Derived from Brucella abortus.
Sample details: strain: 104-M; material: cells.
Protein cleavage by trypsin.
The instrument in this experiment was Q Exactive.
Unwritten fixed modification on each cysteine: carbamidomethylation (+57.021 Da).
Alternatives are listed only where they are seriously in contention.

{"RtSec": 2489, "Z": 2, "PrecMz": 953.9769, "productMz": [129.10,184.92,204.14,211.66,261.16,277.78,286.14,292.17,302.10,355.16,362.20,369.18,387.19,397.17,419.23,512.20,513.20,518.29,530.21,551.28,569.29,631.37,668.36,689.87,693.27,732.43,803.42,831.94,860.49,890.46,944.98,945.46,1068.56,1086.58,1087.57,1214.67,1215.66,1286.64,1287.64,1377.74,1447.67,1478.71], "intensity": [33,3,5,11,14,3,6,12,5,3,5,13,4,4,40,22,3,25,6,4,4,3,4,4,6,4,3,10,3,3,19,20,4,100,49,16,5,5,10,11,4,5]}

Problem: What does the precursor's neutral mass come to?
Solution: 1905.939 Da, obtained as 2 × (m/z − 1.00728).

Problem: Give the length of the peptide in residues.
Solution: A total of 18 residues.

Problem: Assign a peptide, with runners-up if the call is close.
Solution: EN(deam)GLDYKPEQTIVGTGGK 0.98

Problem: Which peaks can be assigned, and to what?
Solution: 1086.58 = y11, 419.23 = y5, 129.10 = y1-H2O, 518.29 = y6, 512.20 = b5-H2O, 945.46 = parent-NH3++, 944.98 = parent-H2O++, 1214.67 = y12, 261.16 = y3, 292.17 = int. YK, 1377.74 = y13, 831.94 = y16++, 530.21 = b5, 286.14 = int. N(deam)GL, 693.27 = b6, 204.14 = y2, 302.10 = b3, 362.20 = y4, 397.17 = b4-H2O, 732.43 = y8, 569.29 = int. PEQTI, 1068.56 = y11-H2O, 668.36 = int. PEQTIV, 631.37 = y7, 355.16 = int. PEQ, 860.49 = y9, 803.42 = y15++

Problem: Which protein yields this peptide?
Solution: Aminotransferase (aspC, Q57C18), residues 84 to 101.

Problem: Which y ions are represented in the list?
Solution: y2, y3, y4, y5, y6, y7, y8, y9, y11, y12, y13, y15 and y16.

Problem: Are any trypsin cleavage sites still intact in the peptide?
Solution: The peptide contains none.

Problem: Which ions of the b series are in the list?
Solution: b3, b5 and b6.